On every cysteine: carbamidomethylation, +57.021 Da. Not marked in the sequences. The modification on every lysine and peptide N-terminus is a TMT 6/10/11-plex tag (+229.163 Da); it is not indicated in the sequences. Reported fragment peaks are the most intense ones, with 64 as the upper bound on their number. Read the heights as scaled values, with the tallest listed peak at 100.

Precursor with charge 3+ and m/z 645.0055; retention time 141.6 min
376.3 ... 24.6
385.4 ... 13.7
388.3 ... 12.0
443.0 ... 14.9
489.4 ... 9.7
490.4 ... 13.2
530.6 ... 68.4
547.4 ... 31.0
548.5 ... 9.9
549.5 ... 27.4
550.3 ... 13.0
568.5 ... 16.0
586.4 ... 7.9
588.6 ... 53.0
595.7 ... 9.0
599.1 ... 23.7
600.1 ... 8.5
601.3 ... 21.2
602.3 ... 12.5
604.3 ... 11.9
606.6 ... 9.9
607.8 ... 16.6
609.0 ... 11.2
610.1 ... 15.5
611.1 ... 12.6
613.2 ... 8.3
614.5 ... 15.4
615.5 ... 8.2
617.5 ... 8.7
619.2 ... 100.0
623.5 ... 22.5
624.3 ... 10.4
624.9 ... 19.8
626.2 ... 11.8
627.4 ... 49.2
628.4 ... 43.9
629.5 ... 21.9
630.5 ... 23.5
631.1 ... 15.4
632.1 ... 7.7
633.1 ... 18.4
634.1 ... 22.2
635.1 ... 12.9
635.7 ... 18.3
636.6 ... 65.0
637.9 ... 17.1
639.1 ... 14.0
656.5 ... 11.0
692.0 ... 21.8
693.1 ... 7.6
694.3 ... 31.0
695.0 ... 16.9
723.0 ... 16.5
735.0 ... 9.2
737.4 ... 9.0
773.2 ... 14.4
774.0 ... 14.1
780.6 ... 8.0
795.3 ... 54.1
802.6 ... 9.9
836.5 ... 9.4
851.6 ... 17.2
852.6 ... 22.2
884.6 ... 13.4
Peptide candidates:
  FTSSFQGIVDAYGVGR (tentative)
Neutral mass: 1931.995 Da
Ion assignments:
376.3 ... 24.6 (unassigned)
385.4 ... 13.7 (unassigned)
388.3 ... 12.0 (y4)
443.0 ... 14.9 (unassigned)
489.4 ... 9.7 (unassigned)
490.4 ... 13.2 (unassigned)
530.6 ... 68.4 (unassigned)
547.4 ... 31.0 (unassigned)
548.5 ... 9.9 (unassigned)
549.5 ... 27.4 (b8²⁺)
550.3 ... 13.0 (unassigned)
568.5 ... 16.0 (unassigned)
586.4 ... 7.9 (unassigned)
588.6 ... 53.0 (unassigned)
595.7 ... 9.0 (unassigned)
599.1 ... 23.7 (b9²⁺)
600.1 ... 8.5 (unassigned)
601.3 ... 21.2 (unassigned)
602.3 ... 12.5 (unassigned)
604.3 ... 11.9 (unassigned)
606.6 ... 9.9 (unassigned)
607.8 ... 16.6 (unassigned)
609.0 ... 11.2 (unassigned)
610.1 ... 15.5 (unassigned)
611.1 ... 12.6 (unassigned)
613.2 ... 8.3 (unassigned)
614.5 ... 15.4 (unassigned)
615.5 ... 8.2 (unassigned)
617.5 ... 8.7 (unassigned)
619.2 ... 100.0 (unassigned)
623.5 ... 22.5 (unassigned)
624.3 ... 10.4 (unassigned)
624.9 ... 19.8 (unassigned)
626.2 ... 11.8 (unassigned)
627.4 ... 49.2 (unassigned)
628.4 ... 43.9 (unassigned)
629.5 ... 21.9 (unassigned)
630.5 ... 23.5 (unassigned)
631.1 ... 15.4 (unassigned)
632.1 ... 7.7 (unassigned)
633.1 ... 18.4 (unassigned)
634.1 ... 22.2 (unassigned)
635.1 ... 12.9 (unassigned)
635.7 ... 18.3 (unassigned)
636.6 ... 65.0 (unassigned)
637.9 ... 17.1 (unassigned)
639.1 ... 14.0 (unassigned)
656.5 ... 11.0 (b10²⁺)
692.0 ... 21.8 (b11²⁺)
693.1 ... 7.6 (unassigned)
694.3 ... 31.0 (unassigned)
695.0 ... 16.9 (unassigned)
723.0 ... 16.5 (unassigned)
735.0 ... 9.2 (unassigned)
737.4 ... 9.0 (y7)
773.2 ... 14.4 (unassigned)
774.0 ... 14.1 (unassigned)
780.6 ... 8.0 (unassigned)
795.3 ... 54.1 (unassigned)
802.6 ... 9.9 (unassigned)
836.5 ... 9.4 (y8)
851.6 ... 17.2 (b14²⁺)
852.6 ... 22.2 (unassigned)
884.6 ... 13.4 (unassigned)

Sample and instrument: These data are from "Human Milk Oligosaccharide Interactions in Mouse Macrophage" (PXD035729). This one is from Mus musculus. Recorded for this sample: strain: RAW 264.7; material: macrophage cells; extract: streptavidin enrichment of probe-crosslinked proteins. Protein cleavage by trypsin. The spectra were recorded with CID fragmentation. MS2 resolution: low (0.5 m/z tolerance).